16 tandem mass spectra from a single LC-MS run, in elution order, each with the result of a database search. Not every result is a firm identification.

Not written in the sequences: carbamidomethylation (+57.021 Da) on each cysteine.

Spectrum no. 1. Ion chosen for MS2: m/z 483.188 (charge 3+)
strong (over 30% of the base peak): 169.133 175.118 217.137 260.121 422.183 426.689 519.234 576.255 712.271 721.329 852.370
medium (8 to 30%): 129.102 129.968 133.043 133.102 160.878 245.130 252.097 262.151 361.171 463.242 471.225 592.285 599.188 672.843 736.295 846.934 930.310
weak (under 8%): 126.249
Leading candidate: LCHEGDCGPCSR
Assignment confidence: 99%
Calculated mass: 1446.5439 Da
Bonds covered: 6 of 11
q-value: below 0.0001
Source protein: Transcriptional repressor NF-X1 (NFX1, Q12986)
Species: Homo sapiens
Neutral mass: 1446.542 Da
Assignments:
- y1, 175.118
- y2, 262.151
- y3, 422.183
- y4, 519.234
- y4²⁺, 260.121
- y5, 576.255
- b6, 712.271
- Imm-C(cam), 133.043

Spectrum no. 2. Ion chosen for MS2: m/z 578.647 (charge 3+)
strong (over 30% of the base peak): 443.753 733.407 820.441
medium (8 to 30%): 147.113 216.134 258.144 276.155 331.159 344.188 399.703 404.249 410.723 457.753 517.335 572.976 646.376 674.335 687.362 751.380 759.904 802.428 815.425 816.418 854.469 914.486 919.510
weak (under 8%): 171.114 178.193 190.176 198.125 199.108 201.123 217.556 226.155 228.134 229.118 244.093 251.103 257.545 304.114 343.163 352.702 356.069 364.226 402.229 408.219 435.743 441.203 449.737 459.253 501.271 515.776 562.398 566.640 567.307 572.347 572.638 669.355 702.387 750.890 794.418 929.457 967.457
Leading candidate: SKDTVSEDTIRLIEK
Assignment confidence: 90%
Calculated mass: 1732.9207 Da
Bonds covered: 4 of 14
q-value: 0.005
Source protein: Ribosome-recycling factor, mitochondrial (MRRF, Q96E11)
Species: Homo sapiens
Neutral mass: 1732.919 Da
Assignments:
- y1, 147.113
- y2, 276.155
- y12²⁺, 702.387
- y13²⁺, 759.904
- b2, 216.134
- b3, 331.159
- b14²⁺, 794.418
- y2-H2O, 258.144
- y13-H2O²⁺, 750.890
- b2-H2O, 198.125
- b2-NH3, 199.108
- prec-H2O³⁺, 572.638
- prec-NH3³⁺, 572.976

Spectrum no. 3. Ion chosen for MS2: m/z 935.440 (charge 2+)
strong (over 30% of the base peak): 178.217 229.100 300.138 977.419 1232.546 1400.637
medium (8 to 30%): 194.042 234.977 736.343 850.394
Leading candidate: AVPMAPAPASPGSSNDSSAR
Assignment confidence: 90%
Calculated mass: 1868.8687 Da
Bonds covered: 5 of 19
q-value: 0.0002
Source protein: Microtubule-associated protein 1S (MAP1S, Q66K74)
Species: Homo sapiens
Neutral mass: 1868.865 Da
Assignments:
- y10, 977.419
- y13, 1232.546
- y15, 1400.637
- y16²⁺, 736.343
- y18²⁺, 850.394
- int. PM, 229.100
- int. PMA, 300.138

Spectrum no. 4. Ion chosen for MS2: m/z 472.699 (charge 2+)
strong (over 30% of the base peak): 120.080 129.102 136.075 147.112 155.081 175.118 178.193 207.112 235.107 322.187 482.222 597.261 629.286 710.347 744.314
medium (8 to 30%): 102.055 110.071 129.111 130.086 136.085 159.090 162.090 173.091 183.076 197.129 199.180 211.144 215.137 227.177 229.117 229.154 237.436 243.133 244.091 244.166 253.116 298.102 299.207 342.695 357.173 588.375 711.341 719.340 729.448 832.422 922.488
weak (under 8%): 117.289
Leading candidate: EADFCFR
Assignment confidence: 99%
Calculated mass: 943.3858 Da
Bonds covered: 5 of 6
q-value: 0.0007
Source protein: Vacuolar protein sorting-associated protein 18 homolog (VPS18, Q9P253)
Species: Homo sapiens
Neutral mass: 943.383 Da
Assignments:
- y1, 175.118
- y2, 322.187
- y3, 482.222
- y4, 629.286
- y5, 744.314
- b2-H2O, 183.076
- b3-H2O, 298.102
- a1, 102.055
- a2, 173.091
- Imm-F, 120.080

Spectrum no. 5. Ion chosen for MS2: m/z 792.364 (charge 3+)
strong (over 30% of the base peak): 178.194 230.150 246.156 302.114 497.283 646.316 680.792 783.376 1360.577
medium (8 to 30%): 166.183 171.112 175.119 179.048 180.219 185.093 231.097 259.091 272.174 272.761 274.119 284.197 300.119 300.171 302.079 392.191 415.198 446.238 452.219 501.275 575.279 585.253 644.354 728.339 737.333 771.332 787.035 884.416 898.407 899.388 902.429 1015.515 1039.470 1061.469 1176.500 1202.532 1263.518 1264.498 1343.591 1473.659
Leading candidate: EETKDWILPSDYDHAEAEAR
Assignment confidence: 99%
Calculated mass: 2374.0713 Da
Bonds covered: 13 of 19
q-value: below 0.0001
Source protein: Calumenin (CALU, O43852)
Species: Homo sapiens
Neutral mass: 2374.070 Da
Assignments:
- y1, 175.119
- y2, 246.156
- y4, 446.238
- y5, 575.279
- y6, 646.316
- y7, 783.376
- y7²⁺, 392.191
- y8, 898.407
- y9, 1061.469
- y10, 1176.500
- y11, 1263.518
- y12, 1360.577
- y12²⁺, 680.792
- y13, 1473.659
- y13²⁺, 737.333
- b2, 259.091
- b7, 902.429
- b8, 1015.515
- b5-H2O, 585.253
- b6-H2O, 771.332
- b7-H2O, 884.416
- a2, 231.097
- int. PS, 185.093
- int. TK, 230.150
- int. WI-CO, 272.174
- int. DW-CO, 274.119
- int. PSD, 300.119
- int. WI, 300.171
- int. DW, 302.114
- int. DWI, 415.198

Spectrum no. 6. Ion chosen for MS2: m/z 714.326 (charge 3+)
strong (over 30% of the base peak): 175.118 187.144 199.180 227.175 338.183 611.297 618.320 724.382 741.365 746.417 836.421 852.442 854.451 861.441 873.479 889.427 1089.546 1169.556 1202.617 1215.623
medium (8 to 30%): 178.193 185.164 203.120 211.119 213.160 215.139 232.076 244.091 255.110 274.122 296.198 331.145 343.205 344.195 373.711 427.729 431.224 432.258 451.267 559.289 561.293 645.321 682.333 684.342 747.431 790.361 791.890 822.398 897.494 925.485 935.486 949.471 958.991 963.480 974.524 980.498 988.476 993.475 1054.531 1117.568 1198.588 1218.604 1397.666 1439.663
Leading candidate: GTNVCAVANGGCQQLCLYR
Assignment confidence: 90%
Calculated mass: 2139.9612 Da
Bonds covered: 8 of 18
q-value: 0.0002
Source protein: Prolow-density lipoprotein receptor-related protein 1 (LRP1, Q07954)
Species: Homo sapiens
Neutral mass: 2139.956 Da
Assignments:
- y1, 175.118
- y2, 338.183
- y3, 451.267
- y4, 611.297
- y5, 724.382
- y6, 852.442
- y7, 980.498
- y12, 1439.663
- y7-NH3, 963.480
- b3-H2O, 255.110
Probable co-eluting peptide: ARPFPDGLAEDIDKGEVSAR [z=3] - y4 432.258, y6 618.320, b7 741.365, y7 746.417, b8 854.451, y8 861.441, b9 925.485, y9 974.524, b10 1054.531, b11 1169.556, y11 1218.604, b13 1397.666

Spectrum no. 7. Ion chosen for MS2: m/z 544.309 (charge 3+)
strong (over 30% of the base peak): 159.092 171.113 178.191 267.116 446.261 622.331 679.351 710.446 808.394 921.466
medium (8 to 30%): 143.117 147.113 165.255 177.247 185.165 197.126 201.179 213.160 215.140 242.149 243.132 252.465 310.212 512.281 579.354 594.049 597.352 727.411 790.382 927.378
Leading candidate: TPLVSVLLEGPPHSGK
Assignment confidence: 90%
Calculated mass: 1629.9090 Da
Bonds covered: 5 of 15
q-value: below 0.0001
Source protein: Vesicle-fusing ATPase (NSF, P46459)
Species: Homo sapiens
Neutral mass: 1629.905 Da
Assignments:
- y1, 147.113
- y6, 622.331
- y7, 679.351
- y8, 808.394
- b7, 710.446
- y8-H2O, 790.382
- b6-H2O, 579.354
- a2, 171.113
- int. LV-CO, 185.165
- int. LV, 213.160
- int. LE-CO, 215.140
- int. LE, 243.132
- int. PLV, 310.212

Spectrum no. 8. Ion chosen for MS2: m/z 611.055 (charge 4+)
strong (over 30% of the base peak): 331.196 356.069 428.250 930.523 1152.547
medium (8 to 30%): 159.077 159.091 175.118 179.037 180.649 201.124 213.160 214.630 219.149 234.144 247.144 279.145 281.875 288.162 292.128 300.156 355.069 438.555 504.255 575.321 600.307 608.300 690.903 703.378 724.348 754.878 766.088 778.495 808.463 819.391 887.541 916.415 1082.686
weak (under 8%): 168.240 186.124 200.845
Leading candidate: FVEKEDLLSHFYETGAFPPSK
Assignment confidence: 90%
Calculated mass: 2440.1951 Da
Bonds covered: 8 of 20
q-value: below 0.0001
Source protein: Acyl-CoA:lysophosphatidylglycerol acyltransferase 1 (LPGAT1, Q92604)
Species: Homo sapiens
Neutral mass: 2440.191 Da
Assignments:
- y2, 234.144
- y3, 331.196
- y4, 428.250
- y4²⁺, 214.630
- y5, 575.321
- y5²⁺, 288.162
- y7, 703.378
- b2, 247.144
- b12²⁺, 754.878
- b13²⁺, 819.391
- a2, 219.149

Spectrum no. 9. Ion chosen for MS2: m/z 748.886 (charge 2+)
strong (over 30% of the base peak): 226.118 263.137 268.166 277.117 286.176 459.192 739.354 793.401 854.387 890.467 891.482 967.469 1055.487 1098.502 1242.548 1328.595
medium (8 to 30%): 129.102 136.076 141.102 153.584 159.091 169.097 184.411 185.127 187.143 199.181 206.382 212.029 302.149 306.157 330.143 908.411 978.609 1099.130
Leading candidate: ALTLMLDAAESYAK
Assignment confidence: 90%
Calculated mass: 1495.7592 Da
Bonds covered: 6 of 13
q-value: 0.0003
Source protein: Spatacsin (SPG11, Q96JI7)
Species: Homo sapiens
Neutral mass: 1495.757 Da
Assignments:
- y7, 739.354
- y8, 854.387
- y9, 967.469
- y10, 1098.502
- b2, 185.127
- b3, 286.176
- y1-H2O, 129.102
- b3-H2O, 268.166
- Imm-Y, 136.076

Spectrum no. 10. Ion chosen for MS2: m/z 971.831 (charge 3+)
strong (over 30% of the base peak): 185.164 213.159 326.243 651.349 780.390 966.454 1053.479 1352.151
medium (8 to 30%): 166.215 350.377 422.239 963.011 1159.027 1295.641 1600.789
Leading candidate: VILVSSSLSDRDQSLFLSADEGATFQK
Assignment confidence: 90%
Calculated mass: 2912.4767 Da
Bonds covered: 7 of 26
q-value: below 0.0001
Source protein: VPS10 domain-containing receptor SorCS2 (SORCS2, Q96PQ0)
Species: Homo sapiens
Neutral mass: 2912.471 Da
Assignments:
- y3, 422.239
- y6, 651.349
- y7, 780.390
- y9, 966.454
- y10, 1053.479
- b2, 213.159
- b3, 326.243
- y12-H2O, 1295.641
- a2, 185.164

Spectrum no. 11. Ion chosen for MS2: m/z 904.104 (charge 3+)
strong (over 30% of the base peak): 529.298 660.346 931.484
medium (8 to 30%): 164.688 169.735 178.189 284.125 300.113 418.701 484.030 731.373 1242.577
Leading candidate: ASQSQLFHSVTDTVDYSLAMPGEVK
Assignment confidence: 60%
Neutral mass: 2709.290 Da
Assignments:
- y5, 529.298
- y6, 660.346
- y7, 731.373
- y9, 931.484
- int. PGE, 284.125

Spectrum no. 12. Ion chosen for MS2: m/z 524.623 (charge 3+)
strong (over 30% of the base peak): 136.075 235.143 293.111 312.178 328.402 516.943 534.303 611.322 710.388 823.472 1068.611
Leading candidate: VYELPFLVALDHR
Assignment confidence: 90%
Calculated mass: 1570.8508 Da
Bonds covered: 5 of 12
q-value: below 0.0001
Source protein: Diacylglycerol lipase-beta (DAGLB, Q8NCG7)
Species: Homo sapiens
Neutral mass: 1570.847 Da
Assignments:
- y2, 312.178
- y5, 611.322
- y6, 710.388
- y7, 823.472
- y9²⁺, 534.303
- a2, 235.143
- int. YE, 293.111
- Imm-Y, 136.075

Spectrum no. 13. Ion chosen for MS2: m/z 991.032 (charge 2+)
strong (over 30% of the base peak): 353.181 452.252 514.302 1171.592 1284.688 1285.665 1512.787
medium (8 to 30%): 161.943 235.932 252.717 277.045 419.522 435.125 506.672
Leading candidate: QQLVEVIGQLEETLPER
Assignment confidence: 90%
Calculated mass: 1980.0528 Da
Bonds covered: 4 of 16
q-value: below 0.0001
Source protein: Synemin (SYNM, O15061)
Species: Homo sapiens
Neutral mass: 1980.049 Da
Assignments:
- y4, 514.302
- y10, 1171.592
- y11, 1284.688
- y13, 1512.787
- b3-NH3, 353.181
- b4-NH3, 452.252

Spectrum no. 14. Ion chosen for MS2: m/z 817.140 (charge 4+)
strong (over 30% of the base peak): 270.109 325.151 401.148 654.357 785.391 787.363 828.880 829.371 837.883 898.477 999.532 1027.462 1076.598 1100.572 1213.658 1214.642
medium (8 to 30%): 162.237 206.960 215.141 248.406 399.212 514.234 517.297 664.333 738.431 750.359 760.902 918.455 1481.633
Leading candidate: DGPMIVHDEHGGVTAGTFCALTTLMHQLEK
Assignment confidence: 90%
Calculated mass: 3264.5366 Da
Bonds covered: 13 of 29
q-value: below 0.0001
Source protein: Receptor-type tyrosine-protein phosphatase zeta (PTPRZ1, P23471)
Species: Homo sapiens
Neutral mass: 3264.531 Da
Assignments:
- y4, 517.297
- y5, 654.357
- y6, 785.391
- y7, 898.477
- y8, 999.532
- y9, 1100.572
- y10, 1213.658
- b3, 270.109
- b4, 401.148
- b5, 514.234
- b7, 750.359
- b16²⁺, 787.363
- b17²⁺, 837.883
- b17-H2O²⁺, 828.880
- int. LT, 215.141

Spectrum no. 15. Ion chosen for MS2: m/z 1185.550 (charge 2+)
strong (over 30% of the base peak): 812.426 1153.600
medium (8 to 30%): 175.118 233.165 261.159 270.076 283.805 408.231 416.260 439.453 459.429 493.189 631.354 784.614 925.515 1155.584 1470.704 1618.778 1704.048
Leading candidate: FLFETDFSDDPMLPSPDQLR
Assignment confidence: 90%
Calculated mass: 2369.0886 Da
Bonds covered: 8 of 19
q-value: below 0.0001
Source protein: 1-phosphatidylinositol 4,5-bisphosphate phosphodiesterase epsilon-1 (PLCE1, Q9P212)
Species: Homo sapiens
Neutral mass: 2369.085 Da
Assignments:
- y1, 175.118
- y3, 416.260
- y7, 812.426
- y8, 925.515
- y10, 1153.600
- y13, 1470.704
- b2, 261.159
- b3, 408.231
- a2, 233.165
- int. FETD, 493.189

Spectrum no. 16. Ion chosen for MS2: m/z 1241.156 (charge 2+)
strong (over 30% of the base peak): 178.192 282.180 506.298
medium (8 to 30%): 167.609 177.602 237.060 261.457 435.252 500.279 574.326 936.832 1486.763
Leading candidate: [Gln->pyro-Glu]-QLIPALVNYSQGGEVQQVSQAIR
Assignment confidence: 60%
Neutral mass: 2480.297 Da
Assignments:
- y5, 574.326
- y14, 1486.763
- b4, 435.252
- b5, 506.298
- int. IPA, 282.180

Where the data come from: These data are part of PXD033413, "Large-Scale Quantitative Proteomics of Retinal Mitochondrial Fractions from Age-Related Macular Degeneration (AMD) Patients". This sample is of Homo sapiens origin. The peptides come from proteins digested with trypsin. The experiment used Orbitrap Fusion Lumos as its mass spectrometer.